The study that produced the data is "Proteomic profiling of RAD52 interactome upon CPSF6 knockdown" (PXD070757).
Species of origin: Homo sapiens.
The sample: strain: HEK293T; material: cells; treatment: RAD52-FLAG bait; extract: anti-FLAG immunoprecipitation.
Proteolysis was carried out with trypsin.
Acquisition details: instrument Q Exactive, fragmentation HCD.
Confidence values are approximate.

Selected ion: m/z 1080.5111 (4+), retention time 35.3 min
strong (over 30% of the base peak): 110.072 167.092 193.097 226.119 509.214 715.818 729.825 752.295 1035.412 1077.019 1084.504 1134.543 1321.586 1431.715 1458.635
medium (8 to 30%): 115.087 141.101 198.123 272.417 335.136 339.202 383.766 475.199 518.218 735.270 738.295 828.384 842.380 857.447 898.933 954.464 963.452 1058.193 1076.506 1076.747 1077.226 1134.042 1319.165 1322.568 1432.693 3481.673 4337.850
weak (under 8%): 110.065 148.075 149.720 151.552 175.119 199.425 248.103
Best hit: [Carbamidomethyl]-YNSC[Carbamidomethyl]RPNMALGHPQLQQVTSPSRPSHAVIPADQDC[Carbamidomethyl]SSR - 40%
Observed mass: 4318.015 Da
Peak identities:
| m/z | ion |
|---|---|
| 110.07 | H immonium |
| 175.12 | y1 |
| 193.10 | a1 |
| 198.12 | PQ-CO internal |
| 226.12 | PQ internal |
| 335.14 | b2 |
| 339.20 | PQL internal |
| 475.20 | b7²⁺ |
| 509.21 | y4 |
| 518.22 | y9²⁺ |
| 729.83 | b12²⁺ |
| 735.27 | y6-NH3 |
| 738.30 | b5 |
| 752.30 | y6 |
| 842.38 | b14²⁺ |
| 898.93 | b15²⁺ |
| 954.46 | y26³⁺ |
| 1035.41 | y9 |
| 1076.51 | b18²⁺ |
| 1084.50 | y20²⁺ |
| 1134.04 | y21²⁺ |
| 1134.54 | y21²⁺ M+1 |
| 1321.59 | b11 |
| 1432.69 | b25²⁺ |
| 1458.64 | b12 |